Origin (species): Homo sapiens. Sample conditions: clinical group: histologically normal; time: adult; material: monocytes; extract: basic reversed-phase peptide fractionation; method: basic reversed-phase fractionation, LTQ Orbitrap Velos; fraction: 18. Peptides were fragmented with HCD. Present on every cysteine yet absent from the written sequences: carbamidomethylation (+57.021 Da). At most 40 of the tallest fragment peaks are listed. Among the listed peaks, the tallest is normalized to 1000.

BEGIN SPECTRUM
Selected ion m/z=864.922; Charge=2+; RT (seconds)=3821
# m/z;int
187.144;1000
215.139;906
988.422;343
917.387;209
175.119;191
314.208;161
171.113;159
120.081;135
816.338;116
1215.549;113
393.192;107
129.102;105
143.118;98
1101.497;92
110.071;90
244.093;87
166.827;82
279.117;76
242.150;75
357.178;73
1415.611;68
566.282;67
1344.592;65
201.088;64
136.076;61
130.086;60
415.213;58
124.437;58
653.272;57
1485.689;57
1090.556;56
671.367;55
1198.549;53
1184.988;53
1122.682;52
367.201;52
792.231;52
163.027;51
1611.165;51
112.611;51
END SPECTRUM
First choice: TLVAENLATYMESMR (99%)
Modifications: none
Chemical formula: C73H121N19O25S2
Calculated mass: 1727.8222 Da
Intensity explained: 73%
Protein: Ubiquitin carboxyl-terminal hydrolase 9X (USP9X, Q93008)
Organism: Homo sapiens
Neutral mass: 1727.829 Da
Residues whose order the peaks leave open: T1-L2, M11-E12, S13-M14
Fragment assignments: 136.076: immonium Y, 143.118: internal VA-CO, 171.113: internal VA, 175.119: y1, 187.144: a2, 201.088: internal AE, 215.139: b2, 244.093: internal EN, 314.208: b3, 357.178: internal ENL, 393.192: y3, 653.272: y5, 816.338: y6, 917.387: y7, 988.422: y8, 1101.497: y9, 1215.549: y10, 1344.592: y11